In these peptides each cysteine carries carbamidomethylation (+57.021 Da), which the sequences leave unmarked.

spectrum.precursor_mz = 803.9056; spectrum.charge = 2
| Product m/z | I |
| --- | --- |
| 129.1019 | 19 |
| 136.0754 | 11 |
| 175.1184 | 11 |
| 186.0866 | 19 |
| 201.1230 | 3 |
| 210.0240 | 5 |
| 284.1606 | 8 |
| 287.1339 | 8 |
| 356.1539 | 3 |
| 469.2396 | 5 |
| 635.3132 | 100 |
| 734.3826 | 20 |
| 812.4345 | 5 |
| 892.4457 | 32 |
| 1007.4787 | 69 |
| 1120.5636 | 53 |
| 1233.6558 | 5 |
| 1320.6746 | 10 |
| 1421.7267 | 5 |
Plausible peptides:
#1 GQTSLLDSAVPSFER - 0.99
PTMs: none | Molecular formula: C69H111N19O25 | Precursor error: -2.0 ppm | Share of listed intensity explained: 90% | Backbone bonds with an ion: 9 of 14 | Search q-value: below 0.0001 | Neutral mass: 1605.797 Da
Fragment assignments:
175.1184: y1
186.0866: b2
201.1230: internal-SL
284.1606: internal-VPS
287.1339: b3
356.1539: b4-H2O
469.2396: b5-H2O
635.3132: y5
734.3826: y6
892.4457: y8
1007.4787: y9
1120.5636: y10
1233.6558: y11
1320.6746: y12
1421.7267: y13

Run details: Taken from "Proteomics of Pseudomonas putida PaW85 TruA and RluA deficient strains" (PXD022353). The sample under study is from Pseudomonas putida KT2440. Experimental condition: strain: PaW85 (KT2440 isogenic); material: whole cells; genotype: truA deletion; medium: M9 glucose + casamino acids; time: mid-log phase. Peptides were produced with trypsin as the protease. MS used: LTQ Orbitrap XL.